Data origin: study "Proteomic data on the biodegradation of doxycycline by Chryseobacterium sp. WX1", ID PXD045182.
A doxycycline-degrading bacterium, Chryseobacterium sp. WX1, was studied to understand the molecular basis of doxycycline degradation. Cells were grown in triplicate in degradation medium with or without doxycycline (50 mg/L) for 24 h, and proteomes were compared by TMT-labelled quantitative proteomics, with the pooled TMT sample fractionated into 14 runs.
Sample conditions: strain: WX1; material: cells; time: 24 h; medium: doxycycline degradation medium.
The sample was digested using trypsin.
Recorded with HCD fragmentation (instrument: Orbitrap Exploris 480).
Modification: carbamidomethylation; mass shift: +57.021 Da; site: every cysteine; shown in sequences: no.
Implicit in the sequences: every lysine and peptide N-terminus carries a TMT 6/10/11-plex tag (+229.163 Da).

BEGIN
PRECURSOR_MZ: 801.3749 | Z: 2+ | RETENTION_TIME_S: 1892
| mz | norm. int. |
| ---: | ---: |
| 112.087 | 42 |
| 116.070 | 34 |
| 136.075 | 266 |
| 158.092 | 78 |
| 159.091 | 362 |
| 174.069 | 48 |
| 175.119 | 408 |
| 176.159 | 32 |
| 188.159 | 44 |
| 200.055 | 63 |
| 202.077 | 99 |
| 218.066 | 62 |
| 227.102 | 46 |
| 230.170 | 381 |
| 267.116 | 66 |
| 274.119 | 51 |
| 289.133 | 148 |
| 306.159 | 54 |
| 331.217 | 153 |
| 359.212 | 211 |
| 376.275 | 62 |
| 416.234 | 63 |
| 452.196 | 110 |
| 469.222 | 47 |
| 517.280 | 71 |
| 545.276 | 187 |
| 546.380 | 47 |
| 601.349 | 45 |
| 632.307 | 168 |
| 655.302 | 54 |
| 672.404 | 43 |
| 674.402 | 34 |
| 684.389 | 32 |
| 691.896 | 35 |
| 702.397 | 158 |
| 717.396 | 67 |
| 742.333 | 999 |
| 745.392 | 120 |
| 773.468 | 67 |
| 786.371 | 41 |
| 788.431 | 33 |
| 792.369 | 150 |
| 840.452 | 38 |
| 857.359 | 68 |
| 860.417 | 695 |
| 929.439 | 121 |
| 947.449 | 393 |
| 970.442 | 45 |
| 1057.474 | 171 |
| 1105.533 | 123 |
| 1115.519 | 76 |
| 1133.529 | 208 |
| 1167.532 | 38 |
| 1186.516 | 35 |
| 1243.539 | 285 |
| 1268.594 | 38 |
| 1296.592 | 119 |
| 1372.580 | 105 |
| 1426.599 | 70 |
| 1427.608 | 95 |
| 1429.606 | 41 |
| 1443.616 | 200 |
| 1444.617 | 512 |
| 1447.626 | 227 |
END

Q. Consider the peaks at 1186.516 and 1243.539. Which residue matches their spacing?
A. The gap comes to 57.023. The residue that fits is glycine (G), residue mass 57.021.

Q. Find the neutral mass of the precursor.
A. From (m/z − 1.00728) × 2 we get 1600.735 Da.

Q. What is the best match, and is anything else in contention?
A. EGETVN[Deamidated]SWFM[Oxidation]R
ID confidence: 90%
Other candidates: EGETVN[Deamidated]SW[Oxidation]FMR [10%]
Localization is not certain.

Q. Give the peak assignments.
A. 175.119 y1, 469.222 y3, 655.302 y4, 742.333 y5, 857.359 y6, 1057.474 y8, 1186.516 y9, 1243.539 y10, 359.212 b1, 416.234 b2, 545.276 b3, 745.392 b5, 860.417 b6, 947.449 b7, 1133.529 b8, 158.092 y1-NH3, 452.196 y3-NH3, 929.439 b7-H2O, 1115.519 b8-H2O, 331.217 a1, 517.280 a3, 717.396 a5, 1105.533 a8, 792.369 parent-H2O++, 274.119 int SW, 112.087 imm R-NH3, 159.091 imm W, 230.170 intact tag